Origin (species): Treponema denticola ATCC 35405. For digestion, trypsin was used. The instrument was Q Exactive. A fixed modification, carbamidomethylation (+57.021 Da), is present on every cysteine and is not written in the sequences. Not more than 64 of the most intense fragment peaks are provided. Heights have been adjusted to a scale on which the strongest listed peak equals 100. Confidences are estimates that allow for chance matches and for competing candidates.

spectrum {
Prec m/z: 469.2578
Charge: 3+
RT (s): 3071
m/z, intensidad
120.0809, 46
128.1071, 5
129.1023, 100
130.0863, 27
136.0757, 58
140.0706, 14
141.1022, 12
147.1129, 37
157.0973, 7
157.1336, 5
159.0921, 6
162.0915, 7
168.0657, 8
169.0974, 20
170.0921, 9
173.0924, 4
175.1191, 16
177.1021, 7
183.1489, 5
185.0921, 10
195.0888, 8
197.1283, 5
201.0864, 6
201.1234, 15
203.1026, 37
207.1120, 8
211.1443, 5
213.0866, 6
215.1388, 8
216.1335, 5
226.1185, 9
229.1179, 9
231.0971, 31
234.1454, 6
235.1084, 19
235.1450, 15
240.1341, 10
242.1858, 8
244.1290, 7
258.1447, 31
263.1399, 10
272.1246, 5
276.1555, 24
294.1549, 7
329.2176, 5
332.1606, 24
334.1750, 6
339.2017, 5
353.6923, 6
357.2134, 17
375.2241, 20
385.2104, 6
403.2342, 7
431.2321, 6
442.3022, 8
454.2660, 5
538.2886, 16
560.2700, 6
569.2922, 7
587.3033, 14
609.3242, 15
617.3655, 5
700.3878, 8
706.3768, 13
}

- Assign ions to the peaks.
  147.1129: y1 | 276.1555: y2 | 375.2241: y3 | 538.2886: y4 | 609.3242: y5 | 706.3768: y6 | 353.6923: y6++ | 231.0971: b2 | 587.3033: b5 | 294.1549: b5++ | 700.3878: b6 | 129.1023: y1-H2O | 130.0863: y1-NH3 | 258.1447: y2-H2O | 357.2134: y3-H2O | 213.0866: b2-H2O | 454.2660: b4-H2O | 569.2922: b5-H2O | 203.1026: a2 | 141.1022: int. PA-CO | 169.0974: int. PA | 183.1489: int. LP-CO | 201.1234: int. DL-CO | 207.1120: int. AY-CO | 211.1443: int. LP | 216.1335: int. KD-CO | 229.1179: int. DL | 235.1084: int. AY | 235.1450: int. YV-CO | 242.1858: int. IK | 244.1290: int. KD | 263.1399: int. YV | 332.1606: int. PAY | 334.1750: int. AYV | 431.2321: int. PAYV | 560.2700: int. PAYVE | 136.0757: imm. Y

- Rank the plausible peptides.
  1) TEIKDLPAYVEK (confidence 99%)